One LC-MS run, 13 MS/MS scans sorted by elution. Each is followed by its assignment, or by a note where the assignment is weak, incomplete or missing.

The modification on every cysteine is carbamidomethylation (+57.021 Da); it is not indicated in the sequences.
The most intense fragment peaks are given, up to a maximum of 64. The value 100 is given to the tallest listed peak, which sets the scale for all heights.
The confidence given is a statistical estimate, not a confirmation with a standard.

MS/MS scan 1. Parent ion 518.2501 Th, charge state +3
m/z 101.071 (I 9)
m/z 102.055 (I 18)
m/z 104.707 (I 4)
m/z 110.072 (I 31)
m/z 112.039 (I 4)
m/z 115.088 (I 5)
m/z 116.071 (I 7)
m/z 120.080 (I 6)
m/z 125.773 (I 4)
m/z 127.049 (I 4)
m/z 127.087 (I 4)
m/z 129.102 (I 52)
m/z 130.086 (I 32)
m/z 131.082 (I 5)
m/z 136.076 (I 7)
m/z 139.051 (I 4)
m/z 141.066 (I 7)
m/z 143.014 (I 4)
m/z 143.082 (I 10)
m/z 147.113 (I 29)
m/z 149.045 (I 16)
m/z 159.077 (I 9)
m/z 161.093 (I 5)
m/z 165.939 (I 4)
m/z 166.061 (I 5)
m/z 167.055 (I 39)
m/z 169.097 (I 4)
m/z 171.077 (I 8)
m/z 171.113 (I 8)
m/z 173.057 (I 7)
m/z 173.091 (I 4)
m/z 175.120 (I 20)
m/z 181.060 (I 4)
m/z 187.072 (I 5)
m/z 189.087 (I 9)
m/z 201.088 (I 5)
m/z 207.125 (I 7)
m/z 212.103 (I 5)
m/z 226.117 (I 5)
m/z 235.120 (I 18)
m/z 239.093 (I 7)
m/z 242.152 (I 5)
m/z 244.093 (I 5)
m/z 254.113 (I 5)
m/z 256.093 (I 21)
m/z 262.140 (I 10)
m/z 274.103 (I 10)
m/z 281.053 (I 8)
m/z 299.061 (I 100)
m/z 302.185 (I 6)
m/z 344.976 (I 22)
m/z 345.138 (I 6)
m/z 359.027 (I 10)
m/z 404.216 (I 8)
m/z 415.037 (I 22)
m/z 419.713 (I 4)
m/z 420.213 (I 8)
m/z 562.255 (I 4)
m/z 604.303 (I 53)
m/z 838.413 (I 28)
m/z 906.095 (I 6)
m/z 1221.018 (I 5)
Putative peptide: ASDAVAAEPHPTGSSR
ID confidence: probable
Interpreted peaks: {"imm E": 102.055, "imm H": 110.072, "a2": 131.082, "b2-H2O": 141.066, "b2": 159.077, "y1": 175.120, "int(AVA)": 242.152, "b3-H2O": 256.093, "b3": 274.103, "b4": 345.138, "y8++": 419.713, "y6": 604.303, "y8": 838.413}

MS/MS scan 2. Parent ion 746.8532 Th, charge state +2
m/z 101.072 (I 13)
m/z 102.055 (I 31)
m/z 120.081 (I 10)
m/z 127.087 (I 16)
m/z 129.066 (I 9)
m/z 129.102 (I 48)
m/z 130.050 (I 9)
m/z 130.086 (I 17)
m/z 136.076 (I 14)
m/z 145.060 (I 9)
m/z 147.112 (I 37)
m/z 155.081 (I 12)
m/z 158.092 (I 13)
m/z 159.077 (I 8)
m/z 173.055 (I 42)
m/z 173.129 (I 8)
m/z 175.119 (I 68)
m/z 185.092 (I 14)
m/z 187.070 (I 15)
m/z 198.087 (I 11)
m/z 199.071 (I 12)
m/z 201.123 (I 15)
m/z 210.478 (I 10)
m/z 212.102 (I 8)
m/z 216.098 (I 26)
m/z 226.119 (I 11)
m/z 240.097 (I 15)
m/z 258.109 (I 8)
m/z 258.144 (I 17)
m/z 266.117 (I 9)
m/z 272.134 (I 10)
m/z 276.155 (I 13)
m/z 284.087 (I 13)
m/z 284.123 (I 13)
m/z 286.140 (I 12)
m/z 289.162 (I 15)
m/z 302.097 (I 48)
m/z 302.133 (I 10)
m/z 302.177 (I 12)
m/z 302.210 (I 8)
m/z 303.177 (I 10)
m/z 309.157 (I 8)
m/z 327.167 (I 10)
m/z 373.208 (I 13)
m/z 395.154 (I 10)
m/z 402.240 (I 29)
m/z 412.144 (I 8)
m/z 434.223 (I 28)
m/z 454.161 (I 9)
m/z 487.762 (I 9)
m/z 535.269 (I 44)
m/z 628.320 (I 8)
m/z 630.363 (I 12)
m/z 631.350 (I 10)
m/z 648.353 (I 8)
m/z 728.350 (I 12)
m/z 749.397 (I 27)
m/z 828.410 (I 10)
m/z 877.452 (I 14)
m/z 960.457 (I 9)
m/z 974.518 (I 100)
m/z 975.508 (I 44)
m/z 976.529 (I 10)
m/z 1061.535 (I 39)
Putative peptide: not identified
Seems to contain ions of: DGEQSPGATLTSAEK [z=2] - y1 147.112, b2 173.055, y2 276.155, b3 302.097, y4 434.223, y5 535.269, y6 648.353, y10 974.518

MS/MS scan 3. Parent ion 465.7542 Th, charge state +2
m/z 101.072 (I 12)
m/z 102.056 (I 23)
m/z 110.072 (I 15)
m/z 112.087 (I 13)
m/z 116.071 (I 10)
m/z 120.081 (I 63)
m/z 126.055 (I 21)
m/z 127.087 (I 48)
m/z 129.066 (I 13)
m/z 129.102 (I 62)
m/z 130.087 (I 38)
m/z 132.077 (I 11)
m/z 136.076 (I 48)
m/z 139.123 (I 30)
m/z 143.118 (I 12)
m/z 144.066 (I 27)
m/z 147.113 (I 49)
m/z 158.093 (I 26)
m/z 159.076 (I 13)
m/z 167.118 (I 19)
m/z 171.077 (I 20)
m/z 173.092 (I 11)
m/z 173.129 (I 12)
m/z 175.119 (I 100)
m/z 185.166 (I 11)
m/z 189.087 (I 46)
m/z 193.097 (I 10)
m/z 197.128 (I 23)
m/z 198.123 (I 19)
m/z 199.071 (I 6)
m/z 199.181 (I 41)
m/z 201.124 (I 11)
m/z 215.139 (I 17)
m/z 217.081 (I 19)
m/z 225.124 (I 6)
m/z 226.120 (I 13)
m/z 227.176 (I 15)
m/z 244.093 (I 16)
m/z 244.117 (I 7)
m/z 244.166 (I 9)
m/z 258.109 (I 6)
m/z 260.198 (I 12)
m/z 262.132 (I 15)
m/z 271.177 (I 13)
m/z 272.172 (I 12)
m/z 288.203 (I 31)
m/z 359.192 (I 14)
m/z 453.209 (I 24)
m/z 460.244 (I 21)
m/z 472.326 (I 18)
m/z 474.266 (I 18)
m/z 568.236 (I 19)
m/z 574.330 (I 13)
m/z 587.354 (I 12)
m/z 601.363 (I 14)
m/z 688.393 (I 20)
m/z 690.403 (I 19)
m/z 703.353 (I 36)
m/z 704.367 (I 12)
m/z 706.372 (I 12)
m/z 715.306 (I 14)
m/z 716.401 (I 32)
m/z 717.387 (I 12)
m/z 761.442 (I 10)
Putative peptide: NQTLGELR
ID confidence: likely
Interpreted peaks: {"imm Q": 101.072, "imm E": 102.056, "imm R-NH3": 112.087, "y1-NH3": 158.093, "y1": 175.119, "y2-NH3": 271.177, "y2": 288.203, "y4": 474.266, "y5": 587.354, "y6": 688.393}

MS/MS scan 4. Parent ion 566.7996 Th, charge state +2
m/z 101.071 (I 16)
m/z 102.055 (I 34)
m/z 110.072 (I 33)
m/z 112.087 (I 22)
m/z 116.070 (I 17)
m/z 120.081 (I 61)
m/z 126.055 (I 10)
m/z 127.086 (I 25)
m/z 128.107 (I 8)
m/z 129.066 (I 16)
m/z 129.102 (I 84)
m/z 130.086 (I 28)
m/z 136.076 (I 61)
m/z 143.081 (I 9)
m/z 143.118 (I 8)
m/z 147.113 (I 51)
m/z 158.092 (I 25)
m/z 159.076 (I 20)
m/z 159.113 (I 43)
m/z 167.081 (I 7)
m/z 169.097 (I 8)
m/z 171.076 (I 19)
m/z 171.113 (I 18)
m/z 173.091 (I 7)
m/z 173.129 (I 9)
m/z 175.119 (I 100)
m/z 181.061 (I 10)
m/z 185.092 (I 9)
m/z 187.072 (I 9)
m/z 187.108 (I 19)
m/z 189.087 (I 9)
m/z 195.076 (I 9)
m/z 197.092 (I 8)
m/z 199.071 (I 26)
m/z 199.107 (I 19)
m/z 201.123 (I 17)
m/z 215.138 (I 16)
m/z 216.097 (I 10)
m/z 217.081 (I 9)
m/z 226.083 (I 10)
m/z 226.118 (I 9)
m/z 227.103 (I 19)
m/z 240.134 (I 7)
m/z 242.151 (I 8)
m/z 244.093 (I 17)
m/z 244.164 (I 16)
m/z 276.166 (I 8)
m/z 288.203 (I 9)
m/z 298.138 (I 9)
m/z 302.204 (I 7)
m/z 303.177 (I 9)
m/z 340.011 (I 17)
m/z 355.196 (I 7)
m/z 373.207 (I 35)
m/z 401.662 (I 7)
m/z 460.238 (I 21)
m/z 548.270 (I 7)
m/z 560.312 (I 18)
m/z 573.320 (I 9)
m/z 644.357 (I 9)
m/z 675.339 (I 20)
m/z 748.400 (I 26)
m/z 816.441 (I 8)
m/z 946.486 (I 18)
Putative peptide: ESVATAISPEK with an M+1 precursor
ID confidence: probable
Interpreted peaks: {"a1": 102.055, "y1-H2O": 129.102, "y1-NH3": 130.086, "y1": 147.113, "a2": 189.087, "b2-H2O": 199.071, "b2": 217.081, "b3-H2O": 298.138, "y3-H2O": 355.196, "y3": 373.207, "y4": 460.238, "y5": 573.320, "y6": 644.357, "y8": 816.441}

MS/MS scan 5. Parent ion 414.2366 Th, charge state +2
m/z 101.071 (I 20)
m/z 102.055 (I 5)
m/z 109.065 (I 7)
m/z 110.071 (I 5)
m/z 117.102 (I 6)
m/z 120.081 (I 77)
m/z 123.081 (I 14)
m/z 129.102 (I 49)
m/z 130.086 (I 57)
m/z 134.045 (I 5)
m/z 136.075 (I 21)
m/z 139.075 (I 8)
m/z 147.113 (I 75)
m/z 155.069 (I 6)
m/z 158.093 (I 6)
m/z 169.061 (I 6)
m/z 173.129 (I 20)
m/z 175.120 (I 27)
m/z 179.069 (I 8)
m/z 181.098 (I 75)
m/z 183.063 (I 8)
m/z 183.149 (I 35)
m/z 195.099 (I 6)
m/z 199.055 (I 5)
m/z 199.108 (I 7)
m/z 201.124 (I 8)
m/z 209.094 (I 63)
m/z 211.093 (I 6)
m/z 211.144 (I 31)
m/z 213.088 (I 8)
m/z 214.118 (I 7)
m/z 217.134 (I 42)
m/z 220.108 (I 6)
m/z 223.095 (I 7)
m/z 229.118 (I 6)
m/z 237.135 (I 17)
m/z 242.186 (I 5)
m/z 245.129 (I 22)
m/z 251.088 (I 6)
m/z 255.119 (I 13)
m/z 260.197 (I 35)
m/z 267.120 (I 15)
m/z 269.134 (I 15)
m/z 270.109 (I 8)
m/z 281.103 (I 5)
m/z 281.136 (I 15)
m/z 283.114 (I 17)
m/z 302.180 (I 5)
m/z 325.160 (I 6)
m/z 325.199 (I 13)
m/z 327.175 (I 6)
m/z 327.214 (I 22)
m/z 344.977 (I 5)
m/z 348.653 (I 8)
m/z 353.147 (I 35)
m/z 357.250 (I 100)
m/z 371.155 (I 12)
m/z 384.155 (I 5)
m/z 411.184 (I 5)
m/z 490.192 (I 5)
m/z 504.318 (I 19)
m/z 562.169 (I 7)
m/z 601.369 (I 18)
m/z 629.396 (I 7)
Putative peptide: EPPFPLK
ID confidence: probable
Interpreted peaks: {"a1": 102.055, "imm F": 120.081, "y1-H2O": 129.102, "y1-NH3": 130.086, "y1": 147.113, "a2": 199.108, "b2-H2O": 209.094, "y2-H2O": 242.186, "y2": 260.197, "y3": 357.250, "y4": 504.318, "y5": 601.369}

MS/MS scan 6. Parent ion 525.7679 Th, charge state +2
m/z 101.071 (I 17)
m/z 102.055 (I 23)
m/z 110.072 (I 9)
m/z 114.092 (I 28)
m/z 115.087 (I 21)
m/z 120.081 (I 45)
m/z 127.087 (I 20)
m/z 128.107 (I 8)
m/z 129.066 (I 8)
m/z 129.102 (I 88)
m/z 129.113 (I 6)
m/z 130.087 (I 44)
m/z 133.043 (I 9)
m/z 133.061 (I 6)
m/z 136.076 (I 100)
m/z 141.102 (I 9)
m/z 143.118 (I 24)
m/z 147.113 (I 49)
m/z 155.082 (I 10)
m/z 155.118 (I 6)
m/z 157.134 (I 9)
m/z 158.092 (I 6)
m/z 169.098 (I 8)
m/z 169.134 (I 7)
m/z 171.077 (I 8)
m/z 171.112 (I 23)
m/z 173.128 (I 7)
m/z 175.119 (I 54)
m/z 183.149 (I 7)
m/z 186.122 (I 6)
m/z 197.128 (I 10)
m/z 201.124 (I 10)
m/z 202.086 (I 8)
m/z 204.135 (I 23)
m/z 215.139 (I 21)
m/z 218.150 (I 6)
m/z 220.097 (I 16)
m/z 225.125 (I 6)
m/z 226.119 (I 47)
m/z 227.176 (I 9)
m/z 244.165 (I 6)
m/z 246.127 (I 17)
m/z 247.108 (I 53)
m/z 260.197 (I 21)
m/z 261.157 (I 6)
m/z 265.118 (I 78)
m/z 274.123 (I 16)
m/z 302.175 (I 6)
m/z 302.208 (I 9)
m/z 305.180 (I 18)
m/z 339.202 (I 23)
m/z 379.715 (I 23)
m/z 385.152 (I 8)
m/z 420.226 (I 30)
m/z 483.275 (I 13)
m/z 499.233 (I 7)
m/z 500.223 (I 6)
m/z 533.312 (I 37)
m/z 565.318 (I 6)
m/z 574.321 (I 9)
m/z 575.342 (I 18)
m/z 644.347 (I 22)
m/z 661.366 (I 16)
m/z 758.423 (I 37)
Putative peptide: EYPQLCIK
ID confidence: probable
Interpreted peaks: {"imm Q": 101.071, "a1": 102.055, "y1-H2O": 129.102, "y1-NH3": 130.087, "imm C(cam)": 133.043, "imm Y": 136.076, "y1": 147.113, "y2": 260.197, "a2": 265.118, "int(PQL)": 339.202, "y6++": 379.715, "y3": 420.226, "int(PQLC)": 499.233, "y4": 533.312, "y5-NH3": 644.347, "y5": 661.366, "y6": 758.423}

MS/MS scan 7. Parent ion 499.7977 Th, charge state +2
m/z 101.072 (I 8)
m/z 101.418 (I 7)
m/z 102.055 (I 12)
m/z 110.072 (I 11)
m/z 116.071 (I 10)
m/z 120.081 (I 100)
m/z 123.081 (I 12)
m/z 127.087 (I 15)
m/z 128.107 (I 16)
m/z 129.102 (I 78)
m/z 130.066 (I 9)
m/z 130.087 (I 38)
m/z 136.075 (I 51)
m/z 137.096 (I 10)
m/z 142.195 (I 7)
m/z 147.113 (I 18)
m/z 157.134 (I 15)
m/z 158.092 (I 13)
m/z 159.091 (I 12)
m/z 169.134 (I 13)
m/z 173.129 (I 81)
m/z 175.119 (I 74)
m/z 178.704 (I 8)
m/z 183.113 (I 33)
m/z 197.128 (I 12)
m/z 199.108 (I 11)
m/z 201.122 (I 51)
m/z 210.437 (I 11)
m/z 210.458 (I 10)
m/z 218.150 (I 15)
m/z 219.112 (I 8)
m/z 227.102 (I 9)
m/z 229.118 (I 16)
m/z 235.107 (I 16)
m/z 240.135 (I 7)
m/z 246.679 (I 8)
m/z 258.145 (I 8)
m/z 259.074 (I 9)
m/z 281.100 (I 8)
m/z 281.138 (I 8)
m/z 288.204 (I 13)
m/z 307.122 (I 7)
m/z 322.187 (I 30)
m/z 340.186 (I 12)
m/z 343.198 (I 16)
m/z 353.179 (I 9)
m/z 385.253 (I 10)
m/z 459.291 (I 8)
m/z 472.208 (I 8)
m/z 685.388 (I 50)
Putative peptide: LSLPELQAK
ID confidence: likely
Interpreted peaks: {"imm Q": 101.072, "imm E": 102.055, "y1-H2O": 129.102, "y1-NH3": 130.087, "y1": 147.113, "a2": 173.129, "b2-H2O": 183.113, "b2": 201.122, "y2": 218.150, "int(LPE)": 340.186, "y6++": 343.198, "y4": 459.291, "y6": 685.388}

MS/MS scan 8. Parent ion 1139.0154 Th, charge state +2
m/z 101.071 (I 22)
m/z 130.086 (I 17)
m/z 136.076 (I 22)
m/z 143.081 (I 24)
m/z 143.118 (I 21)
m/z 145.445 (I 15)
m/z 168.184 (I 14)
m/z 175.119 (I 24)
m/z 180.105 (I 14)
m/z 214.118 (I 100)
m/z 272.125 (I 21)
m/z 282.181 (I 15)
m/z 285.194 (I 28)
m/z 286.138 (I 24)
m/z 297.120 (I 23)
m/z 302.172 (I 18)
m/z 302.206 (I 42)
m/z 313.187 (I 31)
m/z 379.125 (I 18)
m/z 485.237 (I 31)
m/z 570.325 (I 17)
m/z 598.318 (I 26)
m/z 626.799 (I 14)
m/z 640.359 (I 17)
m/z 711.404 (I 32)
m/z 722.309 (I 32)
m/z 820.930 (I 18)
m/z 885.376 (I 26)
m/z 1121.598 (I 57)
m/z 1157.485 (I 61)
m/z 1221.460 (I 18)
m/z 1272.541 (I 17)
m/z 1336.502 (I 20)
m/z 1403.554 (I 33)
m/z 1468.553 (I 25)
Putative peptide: AAAVGDILVMDGSGAYCSGM(+15.99)STK
ID confidence: likely
Not ruled out: AAAVGDILVM(+15.99)DGSGAYCSGMSTK (unlikely)
The doubt is over which residue is modified.
Interpreted peaks (best match): {"y1-NH3": 130.086, "imm Y": 136.076, "b2": 143.081, "b3": 214.118, "int(VGD)": 272.125, "a4": 285.194, "int(GDI)": 286.138, "b4": 313.187, "int(SGM(+15.99)S)": 379.125, "b6": 485.237, "a7": 570.325, "b7": 598.318, "b8": 711.404, "y7-CH4SO": 722.309, "y8-CH4SO": 885.376, "y12-CH4SO": 1157.485, "y13": 1336.502, "y14-CH4SO": 1403.554}

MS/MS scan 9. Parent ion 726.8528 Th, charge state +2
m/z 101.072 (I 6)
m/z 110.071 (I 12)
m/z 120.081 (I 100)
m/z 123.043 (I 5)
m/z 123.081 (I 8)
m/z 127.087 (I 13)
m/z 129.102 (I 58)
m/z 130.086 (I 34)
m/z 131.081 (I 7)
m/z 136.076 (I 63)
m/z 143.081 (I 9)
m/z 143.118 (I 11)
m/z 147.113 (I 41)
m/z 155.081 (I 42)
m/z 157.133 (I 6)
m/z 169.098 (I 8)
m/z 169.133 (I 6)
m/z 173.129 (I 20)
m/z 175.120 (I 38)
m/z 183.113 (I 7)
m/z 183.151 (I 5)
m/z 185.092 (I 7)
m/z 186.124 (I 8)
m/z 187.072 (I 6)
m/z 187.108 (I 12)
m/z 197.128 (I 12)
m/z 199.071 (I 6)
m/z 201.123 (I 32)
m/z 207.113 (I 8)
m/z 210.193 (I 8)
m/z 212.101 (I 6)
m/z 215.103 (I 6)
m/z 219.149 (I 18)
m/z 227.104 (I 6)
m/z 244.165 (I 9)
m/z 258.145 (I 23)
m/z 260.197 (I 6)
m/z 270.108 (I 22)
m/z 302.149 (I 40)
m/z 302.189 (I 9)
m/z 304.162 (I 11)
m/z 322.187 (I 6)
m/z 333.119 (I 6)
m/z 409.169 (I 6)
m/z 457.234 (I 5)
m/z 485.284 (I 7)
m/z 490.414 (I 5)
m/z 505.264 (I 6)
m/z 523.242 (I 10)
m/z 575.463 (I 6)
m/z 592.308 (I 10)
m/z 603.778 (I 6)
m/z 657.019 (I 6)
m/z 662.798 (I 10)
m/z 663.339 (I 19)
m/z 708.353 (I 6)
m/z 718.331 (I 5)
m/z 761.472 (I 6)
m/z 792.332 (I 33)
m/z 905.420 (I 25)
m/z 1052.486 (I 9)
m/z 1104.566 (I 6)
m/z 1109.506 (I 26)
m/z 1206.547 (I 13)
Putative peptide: VFPGFLTEEEER
ID confidence: probable
Interpreted peaks: {"imm F": 120.081, "y1": 175.120, "a2": 219.149, "int(FPG)": 302.149, "y2": 304.162, "y10++": 603.778, "precursor-NH3++": 718.331, "y6": 792.332, "y7": 905.420, "y8": 1052.486, "y9": 1109.506, "y10": 1206.547}

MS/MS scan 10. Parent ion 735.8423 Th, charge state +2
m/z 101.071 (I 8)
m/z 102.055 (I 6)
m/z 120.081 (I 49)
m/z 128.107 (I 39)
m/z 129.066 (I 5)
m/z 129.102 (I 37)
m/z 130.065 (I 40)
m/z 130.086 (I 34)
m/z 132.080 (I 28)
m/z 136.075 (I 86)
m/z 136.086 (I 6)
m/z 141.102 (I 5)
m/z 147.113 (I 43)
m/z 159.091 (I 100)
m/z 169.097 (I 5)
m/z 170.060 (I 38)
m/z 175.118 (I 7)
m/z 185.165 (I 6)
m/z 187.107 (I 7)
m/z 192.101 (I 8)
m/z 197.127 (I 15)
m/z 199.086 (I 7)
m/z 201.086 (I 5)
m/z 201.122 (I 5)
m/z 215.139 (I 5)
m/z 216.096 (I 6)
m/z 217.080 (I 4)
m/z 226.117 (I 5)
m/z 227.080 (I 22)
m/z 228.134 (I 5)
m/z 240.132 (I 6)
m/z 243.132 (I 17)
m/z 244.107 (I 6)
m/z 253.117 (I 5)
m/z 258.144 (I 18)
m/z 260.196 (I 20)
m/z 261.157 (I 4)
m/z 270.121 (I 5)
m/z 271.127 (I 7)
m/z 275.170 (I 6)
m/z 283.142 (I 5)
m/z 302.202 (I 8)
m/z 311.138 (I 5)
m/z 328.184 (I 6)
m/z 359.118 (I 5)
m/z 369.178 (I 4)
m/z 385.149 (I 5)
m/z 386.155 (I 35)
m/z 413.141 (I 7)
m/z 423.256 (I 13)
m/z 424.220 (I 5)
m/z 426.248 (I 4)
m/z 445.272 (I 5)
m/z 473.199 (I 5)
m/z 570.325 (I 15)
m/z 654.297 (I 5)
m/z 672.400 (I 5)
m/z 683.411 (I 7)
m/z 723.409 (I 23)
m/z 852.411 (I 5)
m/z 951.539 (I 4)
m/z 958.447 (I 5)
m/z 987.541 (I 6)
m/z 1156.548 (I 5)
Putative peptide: WGADDNELFYLK
ID confidence: probable
Interpreted peaks: {"int(GA-CO)": 101.071, "imm E": 102.055, "imm F": 120.081, "int(GA)": 129.066, "y1-H2O": 129.102, "y1-NH3": 130.086, "imm Y": 136.075, "y1": 147.113, "imm W": 159.091, "int(EL-CO)": 215.139, "int(EL)": 243.132, "b2": 244.107, "y2": 260.196, "int(LF)": 261.157, "int(FY-CO)": 283.142, "int(FY)": 311.138, "int(DNE)": 359.118, "y3": 423.256, "int(LFY)": 424.220, "y4": 570.325, "y5": 683.411, "y9": 1156.548}

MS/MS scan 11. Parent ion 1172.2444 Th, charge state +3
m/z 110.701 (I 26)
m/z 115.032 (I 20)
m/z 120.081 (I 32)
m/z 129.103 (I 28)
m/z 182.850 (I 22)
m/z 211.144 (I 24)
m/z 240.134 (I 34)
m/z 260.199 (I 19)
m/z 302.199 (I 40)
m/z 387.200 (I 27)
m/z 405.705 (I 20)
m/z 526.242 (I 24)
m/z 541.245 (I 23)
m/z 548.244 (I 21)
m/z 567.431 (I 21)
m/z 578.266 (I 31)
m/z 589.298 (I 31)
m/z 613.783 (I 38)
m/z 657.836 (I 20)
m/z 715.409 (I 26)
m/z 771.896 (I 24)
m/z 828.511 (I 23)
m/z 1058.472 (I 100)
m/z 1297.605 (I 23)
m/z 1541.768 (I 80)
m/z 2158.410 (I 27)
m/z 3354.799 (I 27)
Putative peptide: IPSGQM(+15.99)WAGNPAAFVSELTPDEKEDIQQQALK
ID confidence: possible
Interpreted peaks: {"imm F": 120.081, "y1-H2O": 129.103, "b2": 211.144, "int(PAA)": 240.134, "y2": 260.199, "int(PAAF)": 387.200, "y6": 715.409, "b10": 1058.472, "b13": 1297.605, "y13": 1541.768}

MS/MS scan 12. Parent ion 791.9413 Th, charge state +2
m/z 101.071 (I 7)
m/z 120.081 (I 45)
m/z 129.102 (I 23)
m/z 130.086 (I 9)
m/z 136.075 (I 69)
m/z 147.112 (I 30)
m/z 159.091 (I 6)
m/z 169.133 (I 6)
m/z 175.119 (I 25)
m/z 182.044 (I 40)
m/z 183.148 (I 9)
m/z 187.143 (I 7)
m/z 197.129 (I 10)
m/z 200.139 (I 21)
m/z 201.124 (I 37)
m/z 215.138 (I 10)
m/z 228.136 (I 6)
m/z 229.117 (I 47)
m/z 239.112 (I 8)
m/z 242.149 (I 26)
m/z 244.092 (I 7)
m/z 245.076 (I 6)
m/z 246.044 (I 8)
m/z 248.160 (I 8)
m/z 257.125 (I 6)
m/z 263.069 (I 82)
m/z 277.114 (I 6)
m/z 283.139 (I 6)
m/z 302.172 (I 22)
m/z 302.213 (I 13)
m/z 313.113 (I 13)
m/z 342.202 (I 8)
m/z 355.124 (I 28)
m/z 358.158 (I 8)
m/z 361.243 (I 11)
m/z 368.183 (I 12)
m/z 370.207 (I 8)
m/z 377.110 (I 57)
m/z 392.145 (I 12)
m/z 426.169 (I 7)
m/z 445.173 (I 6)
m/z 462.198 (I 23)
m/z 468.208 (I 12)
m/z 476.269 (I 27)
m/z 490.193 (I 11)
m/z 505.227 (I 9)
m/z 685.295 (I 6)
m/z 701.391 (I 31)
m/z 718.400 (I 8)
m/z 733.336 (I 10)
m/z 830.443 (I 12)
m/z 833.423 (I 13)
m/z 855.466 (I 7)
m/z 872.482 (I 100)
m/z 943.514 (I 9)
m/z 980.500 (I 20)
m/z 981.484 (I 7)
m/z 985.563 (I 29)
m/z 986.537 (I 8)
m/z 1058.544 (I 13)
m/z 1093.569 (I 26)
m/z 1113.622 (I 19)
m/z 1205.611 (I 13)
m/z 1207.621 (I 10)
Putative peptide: DILQQLPLTGLSER
ID confidence: likely
Interpreted peaks: {"imm Q": 101.071, "y1": 175.119, "a2": 201.124, "b2": 229.117, "b3": 342.202, "int(LQQ)": 370.207, "y8": 872.482, "y9": 985.563, "y10": 1113.622}

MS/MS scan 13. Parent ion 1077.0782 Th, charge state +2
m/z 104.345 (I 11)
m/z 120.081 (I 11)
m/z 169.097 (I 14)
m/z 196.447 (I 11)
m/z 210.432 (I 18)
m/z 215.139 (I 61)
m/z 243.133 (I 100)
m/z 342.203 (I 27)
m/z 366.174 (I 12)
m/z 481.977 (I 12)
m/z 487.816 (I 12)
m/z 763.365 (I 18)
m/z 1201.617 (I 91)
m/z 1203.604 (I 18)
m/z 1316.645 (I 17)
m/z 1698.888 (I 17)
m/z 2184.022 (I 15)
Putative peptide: EIVLPAITDPIIDTATWER
ID confidence: probable
Interpreted peaks: {"int(PA)": 169.097, "a2": 215.139, "b2": 243.133, "b3": 342.203, "y6": 763.365, "y10": 1201.617, "y11": 1316.645, "y15": 1698.888}

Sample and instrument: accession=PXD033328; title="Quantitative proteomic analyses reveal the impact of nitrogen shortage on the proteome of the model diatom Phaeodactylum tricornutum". The sample was prepared from Phaeodactylum tricornutum. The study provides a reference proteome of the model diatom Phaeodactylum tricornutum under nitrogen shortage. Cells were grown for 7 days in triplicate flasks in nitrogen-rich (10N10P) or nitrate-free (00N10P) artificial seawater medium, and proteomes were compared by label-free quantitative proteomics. The proteins were cleaved with trypsin. Instrument used: Q Exactive HF. Fragmentation used: HCD.